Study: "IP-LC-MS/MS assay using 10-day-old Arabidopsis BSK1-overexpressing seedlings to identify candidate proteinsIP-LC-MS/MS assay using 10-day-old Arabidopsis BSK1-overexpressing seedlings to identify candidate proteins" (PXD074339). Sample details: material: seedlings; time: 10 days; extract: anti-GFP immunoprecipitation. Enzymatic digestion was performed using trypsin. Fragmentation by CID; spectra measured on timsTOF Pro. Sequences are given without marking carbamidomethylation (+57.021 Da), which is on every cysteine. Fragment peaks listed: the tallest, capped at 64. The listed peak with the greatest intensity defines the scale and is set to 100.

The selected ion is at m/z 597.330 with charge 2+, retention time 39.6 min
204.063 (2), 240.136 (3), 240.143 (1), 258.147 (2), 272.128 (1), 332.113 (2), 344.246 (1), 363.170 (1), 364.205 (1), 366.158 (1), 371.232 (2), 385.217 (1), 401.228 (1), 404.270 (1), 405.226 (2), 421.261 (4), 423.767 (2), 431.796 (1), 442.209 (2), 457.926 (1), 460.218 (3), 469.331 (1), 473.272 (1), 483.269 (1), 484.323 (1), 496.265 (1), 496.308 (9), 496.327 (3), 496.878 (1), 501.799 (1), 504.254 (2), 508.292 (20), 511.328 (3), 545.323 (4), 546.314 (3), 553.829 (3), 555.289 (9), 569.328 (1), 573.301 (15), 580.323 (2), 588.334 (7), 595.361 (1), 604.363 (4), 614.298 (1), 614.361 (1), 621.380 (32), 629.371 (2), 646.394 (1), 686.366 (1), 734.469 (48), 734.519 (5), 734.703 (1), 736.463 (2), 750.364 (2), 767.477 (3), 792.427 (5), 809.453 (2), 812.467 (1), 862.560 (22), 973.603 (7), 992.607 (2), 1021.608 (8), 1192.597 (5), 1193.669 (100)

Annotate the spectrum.
421.26 y3 +VFR, 508.29 y4 +S, 621.38 y5 +L, 734.47 y6 +L, 862.56 y7 +K, 496.31 y8^2 +E, 332.11 b3 +SDE, 573.30 b5 +KL, 973.60 y8-H2O, 555.29 b5-H2O, 588.33 prec-H2O^2, 1193.67 prec, 371.23 int. EKL

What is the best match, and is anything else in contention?
SDEKLLSVFR (99%)

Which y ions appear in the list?
y3, y4, y5, y6, y7 and y8.

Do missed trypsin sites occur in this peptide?
Number missed: 1, directly after K4.

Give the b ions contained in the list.
b3 and b5.